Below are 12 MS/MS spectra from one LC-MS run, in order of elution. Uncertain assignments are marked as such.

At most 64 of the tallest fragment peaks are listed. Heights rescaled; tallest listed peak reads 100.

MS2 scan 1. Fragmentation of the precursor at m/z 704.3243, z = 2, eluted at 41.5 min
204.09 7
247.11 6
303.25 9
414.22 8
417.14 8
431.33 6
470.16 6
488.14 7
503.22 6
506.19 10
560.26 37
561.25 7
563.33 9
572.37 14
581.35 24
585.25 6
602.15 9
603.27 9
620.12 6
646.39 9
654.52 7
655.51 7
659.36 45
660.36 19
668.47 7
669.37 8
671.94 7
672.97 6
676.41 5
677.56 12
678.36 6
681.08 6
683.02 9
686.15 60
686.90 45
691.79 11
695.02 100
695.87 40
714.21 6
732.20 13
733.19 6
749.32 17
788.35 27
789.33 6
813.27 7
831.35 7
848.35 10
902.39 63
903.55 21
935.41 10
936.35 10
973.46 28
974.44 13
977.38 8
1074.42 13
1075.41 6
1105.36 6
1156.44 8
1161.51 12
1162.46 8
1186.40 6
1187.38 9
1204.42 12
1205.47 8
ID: unidentified

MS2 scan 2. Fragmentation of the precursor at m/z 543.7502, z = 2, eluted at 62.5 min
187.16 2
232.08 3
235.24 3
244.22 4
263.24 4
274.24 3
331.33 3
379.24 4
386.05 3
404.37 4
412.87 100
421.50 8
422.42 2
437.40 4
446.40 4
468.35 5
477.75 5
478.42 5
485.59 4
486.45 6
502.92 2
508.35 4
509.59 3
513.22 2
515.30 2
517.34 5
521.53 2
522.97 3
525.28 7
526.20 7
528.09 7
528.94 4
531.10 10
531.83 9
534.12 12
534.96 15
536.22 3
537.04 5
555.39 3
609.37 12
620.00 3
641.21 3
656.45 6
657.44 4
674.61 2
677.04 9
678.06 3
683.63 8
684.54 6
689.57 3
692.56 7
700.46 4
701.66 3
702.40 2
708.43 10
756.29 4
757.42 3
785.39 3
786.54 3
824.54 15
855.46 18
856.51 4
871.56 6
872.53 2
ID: GC(+71.04)FVYDPSK (low)
Ion assignments: 232.08 [b2], 331.33 [y3], 379.24 [b3], 478.42 [b4], 534.96 [prec-H2O^2], 609.37 [y5], 708.43 [y6], 756.29 [b6], 855.46 [y7], 856.51 [y7 isotope]

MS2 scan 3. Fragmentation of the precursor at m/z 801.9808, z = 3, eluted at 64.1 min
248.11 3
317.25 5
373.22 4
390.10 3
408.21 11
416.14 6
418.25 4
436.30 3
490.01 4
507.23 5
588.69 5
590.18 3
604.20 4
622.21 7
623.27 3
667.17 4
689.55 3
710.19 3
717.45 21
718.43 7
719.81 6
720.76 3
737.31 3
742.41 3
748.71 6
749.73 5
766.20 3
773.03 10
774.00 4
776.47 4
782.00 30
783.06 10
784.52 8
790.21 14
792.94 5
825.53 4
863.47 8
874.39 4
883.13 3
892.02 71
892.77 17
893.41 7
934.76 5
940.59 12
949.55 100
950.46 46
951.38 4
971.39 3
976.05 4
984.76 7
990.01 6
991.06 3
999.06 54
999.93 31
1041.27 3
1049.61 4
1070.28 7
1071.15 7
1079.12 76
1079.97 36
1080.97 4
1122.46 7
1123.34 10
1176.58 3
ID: C(+57.02)SC(+57.02)VDGYEGSLC(+71.04)QHSVDEC(+57.02)K (medium)
Ion assignments: 248.11 [b2], 390.10 [b3-H2O], 408.21 [b3], 418.25 [y3-H2O], 436.30 [y3], 507.23 [b4], 604.20 [b5-H2O], 622.21 [b5], 623.27 [b5 isotope], 717.45 [y12^2], 737.31 [y6], 773.03 [y13-H2O^2], 782.00 [y13^2], 863.47 [y14^2], 874.39 [y7], 892.02 [y15^2], 940.59 [y16-H2O^2], 949.55 [y16^2], 971.39 [b8], 999.06 [y17^2], 1049.61 [b18^2], 1079.12 [y18^2], 1122.46 [y19^2], 1176.58 [y9]

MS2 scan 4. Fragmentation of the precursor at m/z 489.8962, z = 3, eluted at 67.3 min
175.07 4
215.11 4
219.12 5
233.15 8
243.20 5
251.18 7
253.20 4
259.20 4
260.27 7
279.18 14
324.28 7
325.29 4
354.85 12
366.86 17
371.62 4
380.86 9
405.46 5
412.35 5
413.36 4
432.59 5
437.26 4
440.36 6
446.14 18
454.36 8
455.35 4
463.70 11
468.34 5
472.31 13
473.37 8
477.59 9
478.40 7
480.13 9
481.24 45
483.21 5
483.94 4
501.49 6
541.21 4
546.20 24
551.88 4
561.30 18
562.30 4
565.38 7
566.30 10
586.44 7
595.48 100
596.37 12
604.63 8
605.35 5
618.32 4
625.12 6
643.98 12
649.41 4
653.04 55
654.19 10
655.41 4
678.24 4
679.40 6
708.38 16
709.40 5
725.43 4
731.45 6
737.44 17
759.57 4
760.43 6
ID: YDSTHGVFN(+0.98)GEIK (high)
Ion assignments: 251.18 [a2], 260.27 [y2], 279.18 [b2], 354.85 [y6^2], 380.86 [b7^2], 446.14 [y4], 454.36 [b8^2], 551.88 [y10^2], 561.30 [y5], 562.30 [y5 isotope], 595.48 [y11^2], 643.98 [y12-H2O^2], 653.04 [y12^2], 708.38 [y6], 709.40 [y6 isotope], 760.43 [b7]

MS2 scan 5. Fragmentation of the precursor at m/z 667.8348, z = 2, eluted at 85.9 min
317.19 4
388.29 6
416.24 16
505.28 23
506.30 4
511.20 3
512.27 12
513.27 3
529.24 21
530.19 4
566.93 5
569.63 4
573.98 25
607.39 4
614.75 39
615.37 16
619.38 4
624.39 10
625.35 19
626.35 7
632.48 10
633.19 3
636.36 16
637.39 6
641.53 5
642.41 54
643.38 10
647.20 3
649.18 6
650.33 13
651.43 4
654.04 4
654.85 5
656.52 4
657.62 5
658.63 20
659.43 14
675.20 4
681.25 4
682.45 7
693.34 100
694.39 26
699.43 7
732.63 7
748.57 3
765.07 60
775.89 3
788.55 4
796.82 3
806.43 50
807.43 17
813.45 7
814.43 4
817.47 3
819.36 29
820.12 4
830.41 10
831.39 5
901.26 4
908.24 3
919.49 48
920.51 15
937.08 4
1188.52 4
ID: SDNVLLGMN(+0.98)GSVK (fairly high)
Ion assignments: 317.19 [b3], 388.29 [a4], 416.24 [b4], 505.28 [y5], 506.30 [y5 isotope], 511.20 [b5-H2O], 512.27 [b5-NH3], 513.27 [b5-NH3 isotope], 529.24 [b5], 530.19 [b5 isotope], 566.93 [y11^2], 615.37 [y12-H2O^2], 619.38 [y6-NH3], 624.39 [b6-H2O or y12^2], 625.35 [b6-NH3], 626.35 [b6-NH3 isotope], 636.36 [y6], 637.39 [y6 isotope], 642.41 [b6], 643.38 [b6 isotope], 658.63 [prec-H2O^2], 682.45 [b7-NH3], 693.34 [y7], 694.39 [y7 isotope], 699.43 [b7], 806.43 [y8], 807.43 [y8 isotope], 813.45 [b8-NH3], 814.43 [b8-NH3 isotope], 830.41 [b8], 831.39 [b8 isotope], 919.49 [y9], 920.51 [y9 isotope], 1188.52 [b12]

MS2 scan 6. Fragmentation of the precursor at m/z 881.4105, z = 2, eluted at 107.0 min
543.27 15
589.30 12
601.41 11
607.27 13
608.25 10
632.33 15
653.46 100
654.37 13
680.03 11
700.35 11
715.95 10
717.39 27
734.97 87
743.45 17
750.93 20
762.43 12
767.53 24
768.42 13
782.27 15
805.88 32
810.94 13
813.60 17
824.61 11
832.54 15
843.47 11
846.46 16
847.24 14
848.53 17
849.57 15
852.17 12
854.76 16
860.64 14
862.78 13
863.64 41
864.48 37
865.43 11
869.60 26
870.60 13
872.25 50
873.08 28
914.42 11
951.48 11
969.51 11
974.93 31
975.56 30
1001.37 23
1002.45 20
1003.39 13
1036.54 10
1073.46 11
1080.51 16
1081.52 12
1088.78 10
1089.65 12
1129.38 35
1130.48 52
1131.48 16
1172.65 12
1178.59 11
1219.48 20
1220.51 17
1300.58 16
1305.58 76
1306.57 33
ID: NFAEGIGASFSTNN(+0.98)FGK (low); NFAEGIGASFSTN(+0.98)NFGK (low)
Same sequence; the site is what is uncertain.
Ion assignments (first sequence): 632.33 [b6], 750.93 [y15^2], 824.61 [y16^2], 872.25 [prec-H2O^2], 1073.46 [y10], 1130.48 [y11], 1131.48 [y11 isotope], 1300.58 [y13]

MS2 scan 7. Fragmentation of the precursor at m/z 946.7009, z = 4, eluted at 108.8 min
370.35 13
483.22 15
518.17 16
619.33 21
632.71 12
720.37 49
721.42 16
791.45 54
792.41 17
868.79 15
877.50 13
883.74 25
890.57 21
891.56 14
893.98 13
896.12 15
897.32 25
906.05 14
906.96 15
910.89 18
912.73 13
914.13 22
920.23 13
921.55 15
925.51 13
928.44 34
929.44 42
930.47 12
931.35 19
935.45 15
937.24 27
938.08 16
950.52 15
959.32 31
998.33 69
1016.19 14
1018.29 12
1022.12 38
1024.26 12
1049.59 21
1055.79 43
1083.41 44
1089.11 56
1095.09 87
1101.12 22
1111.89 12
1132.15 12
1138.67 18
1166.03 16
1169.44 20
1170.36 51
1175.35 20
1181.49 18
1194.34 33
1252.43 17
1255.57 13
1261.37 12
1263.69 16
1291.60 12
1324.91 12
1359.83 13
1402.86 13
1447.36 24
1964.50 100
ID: LQQIPQEIVTLNEDDDEQLSHDSSSAVATTNEAGK isolated at M+1 (medium); LQQIPQEIVTLN(+0.98)EDDDEQLSHDSSSAVATTNEAGK (very low)
Ion assignments (first sequence): 370.35 [b3], 483.22 [b4], 518.17 [y5], 619.33 [y6], 720.37 [y7], 721.42 [y7 isotope], 791.45 [y8], 792.41 [y8 isotope], 890.57 [y9], 891.56 [y9 isotope], 950.52 [b8], 1024.26 [y20^2], 1049.59 [b9], 1101.12 [y31^3], 1111.89 [b19^2], 1181.49 [y33^3], 1263.69 [b11], 1324.91 [b23^2], 1402.86 [b25-H2O^2], 1447.36 [b26^2]

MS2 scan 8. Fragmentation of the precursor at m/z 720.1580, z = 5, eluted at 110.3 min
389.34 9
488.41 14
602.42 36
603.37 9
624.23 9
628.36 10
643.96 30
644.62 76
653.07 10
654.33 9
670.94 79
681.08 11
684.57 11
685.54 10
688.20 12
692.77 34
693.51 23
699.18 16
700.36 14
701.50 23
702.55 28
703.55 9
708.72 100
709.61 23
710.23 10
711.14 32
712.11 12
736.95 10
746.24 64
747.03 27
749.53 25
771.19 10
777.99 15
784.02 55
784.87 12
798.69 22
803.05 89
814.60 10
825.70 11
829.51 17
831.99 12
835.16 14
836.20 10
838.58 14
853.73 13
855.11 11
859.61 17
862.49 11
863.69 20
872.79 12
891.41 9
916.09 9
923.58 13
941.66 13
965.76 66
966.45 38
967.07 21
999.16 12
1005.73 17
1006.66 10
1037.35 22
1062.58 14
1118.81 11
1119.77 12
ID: AGSTPLHWAAHGGHLDC(+57.02)IQLLLGSNC(+57.02)QVNVQNK isolated at M+1 (medium); AGSTPLHWAAHGGHLDC(+57.02)IQ(+0.98)LLLGSNC(+57.02)QVNVQNK (very low)
The extra dalton could be deamidation or an isotope peak.
Ion assignments (first sequence): 389.34 [y3], 488.41 [y4], 602.42 [y5], 603.37 [y5 isotope], 670.94 [b19^3], 681.08 [y12^2], 701.50 [y6], 708.72 [b20^3], 746.24 [b21^3], 784.02 [b22^3], 803.05 [b23^3], 829.51 [y7], 941.66 [b18^2], 1005.73 [b19^2], 1118.81 [b21^2]

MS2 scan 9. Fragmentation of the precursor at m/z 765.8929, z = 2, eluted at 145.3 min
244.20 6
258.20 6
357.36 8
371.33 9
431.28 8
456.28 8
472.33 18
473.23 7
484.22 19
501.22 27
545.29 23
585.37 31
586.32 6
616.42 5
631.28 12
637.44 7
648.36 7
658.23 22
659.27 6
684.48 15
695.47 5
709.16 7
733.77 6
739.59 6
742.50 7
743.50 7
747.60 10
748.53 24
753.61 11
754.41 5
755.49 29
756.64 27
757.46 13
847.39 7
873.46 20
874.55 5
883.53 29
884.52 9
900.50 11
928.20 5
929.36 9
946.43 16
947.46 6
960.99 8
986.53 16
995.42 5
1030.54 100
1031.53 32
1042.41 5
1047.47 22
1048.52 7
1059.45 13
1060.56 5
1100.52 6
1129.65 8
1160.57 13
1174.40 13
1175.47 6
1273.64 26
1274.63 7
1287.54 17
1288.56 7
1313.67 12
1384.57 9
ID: N(+0.98)GDNVFQAVIDLPK (medium); NGDN(+0.98)VFQAVIDLPK (very low)
Same sequence; the site is what is uncertain.
Ion assignments (first sequence): 244.20 [y2], 357.36 [y3], 472.33 [y4], 484.22 [b5-NH3], 501.22 [b5], 585.37 [y5], 586.32 [y5 isotope], 631.28 [b6-NH3], 648.36 [b6], 684.48 [y6], 755.49 [y7], 847.39 [b8], 883.53 [y8], 884.52 [y8 isotope], 929.36 [b9-NH3], 946.43 [b9], 947.46 [b9 isotope], 1030.54 [y9], 1031.53 [y9 isotope], 1042.41 [b10-NH3], 1059.45 [b10], 1060.56 [b10 isotope], 1129.65 [y10], 1174.40 [b11], 1175.47 [b11 isotope], 1287.54 [b12], 1288.56 [b12 isotope], 1384.57 [b13]

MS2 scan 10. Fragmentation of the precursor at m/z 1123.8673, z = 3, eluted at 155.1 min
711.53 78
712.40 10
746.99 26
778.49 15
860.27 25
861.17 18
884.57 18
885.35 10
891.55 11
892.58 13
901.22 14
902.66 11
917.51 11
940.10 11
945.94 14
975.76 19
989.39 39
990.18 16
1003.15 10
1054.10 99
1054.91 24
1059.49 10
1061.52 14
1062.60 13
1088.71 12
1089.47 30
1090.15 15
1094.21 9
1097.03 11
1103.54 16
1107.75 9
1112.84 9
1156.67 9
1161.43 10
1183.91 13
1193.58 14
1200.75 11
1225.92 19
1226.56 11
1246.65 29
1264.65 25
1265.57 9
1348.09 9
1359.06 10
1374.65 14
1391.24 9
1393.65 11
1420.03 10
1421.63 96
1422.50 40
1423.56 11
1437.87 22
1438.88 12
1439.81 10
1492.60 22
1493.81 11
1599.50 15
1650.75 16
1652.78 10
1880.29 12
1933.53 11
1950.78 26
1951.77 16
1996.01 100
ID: TTTNDELEDMLESGNPAIFTQ(+0.98)GIIMETQAAK (low); TTTNDELEDMLESGNPAIFTQGIIMETQAAK isolated at M+1 (very low)
Ion assignments (first sequence): 778.49 [y7], 891.55 [y8], 917.51 [y17^2], 945.94 [y18^2], 989.39 [y19^2], 1054.10 [y20^2], 1061.52 [y10], 1183.91 [b22^2], 1374.65 [b12-H2O], 1421.63 [y13-NH3], 1422.50 [y13-NH3 isotope], 1650.75 [b15]

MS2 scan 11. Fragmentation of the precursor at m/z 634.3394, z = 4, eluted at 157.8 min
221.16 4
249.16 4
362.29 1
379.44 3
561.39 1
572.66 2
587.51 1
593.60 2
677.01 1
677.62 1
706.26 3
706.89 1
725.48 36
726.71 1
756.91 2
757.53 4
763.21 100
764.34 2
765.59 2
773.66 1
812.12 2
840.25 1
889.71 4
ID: TFLGSVSDYILHHAHVPVLVC(+57.02)R(+14.02) (very low)
Ion assignments: 221.16 [a2], 249.16 [b2], 379.44 [y6^2], 706.26 [y18^3], 725.48 [y19^3], 757.53 [y6], 763.21 [y20^3], 889.71 [b16^2]

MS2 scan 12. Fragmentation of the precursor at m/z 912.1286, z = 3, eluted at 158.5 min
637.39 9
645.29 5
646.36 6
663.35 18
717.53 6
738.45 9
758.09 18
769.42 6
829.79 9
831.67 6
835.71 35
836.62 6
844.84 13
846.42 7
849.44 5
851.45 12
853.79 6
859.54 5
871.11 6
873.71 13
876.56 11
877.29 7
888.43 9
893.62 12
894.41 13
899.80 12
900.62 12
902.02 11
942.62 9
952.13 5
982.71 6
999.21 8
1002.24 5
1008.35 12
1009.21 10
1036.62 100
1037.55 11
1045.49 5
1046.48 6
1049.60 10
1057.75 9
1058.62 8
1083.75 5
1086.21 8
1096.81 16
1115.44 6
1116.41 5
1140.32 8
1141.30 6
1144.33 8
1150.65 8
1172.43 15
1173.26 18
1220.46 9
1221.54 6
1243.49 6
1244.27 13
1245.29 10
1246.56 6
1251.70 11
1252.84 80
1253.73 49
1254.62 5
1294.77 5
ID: TQGYNVPTANC(+71.04)PGPILWLTSLFDR (low)
Ion assignments: 637.39 [y5], 645.29 [b6-H2O], 646.36 [b6-NH3], 663.35 [b6], 738.45 [y6], 758.09 [y13^2], 844.84 [y14^2], 849.44 [b16^2], 851.45 [y7], 902.02 [y15^2], 942.62 [b17^2], 999.21 [b18^2], 1036.62 [y18^2], 1046.48 [b10], 1049.60 [b19^2], 1086.21 [y19^2], 1150.65 [y9], 1220.46 [b11], 1221.54 [b11 isotope], 1252.84 [y22^2]

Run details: The biological material was derived from Magallana gigas. Conditions of this sample: material: gill mitochondria; extract: phosphoprotein-enriched mitochondrial proteins. Protein cleavage by trypsin. Ion dissociation was performed by CID. Fragment m/z values are accurate only to about 0.5.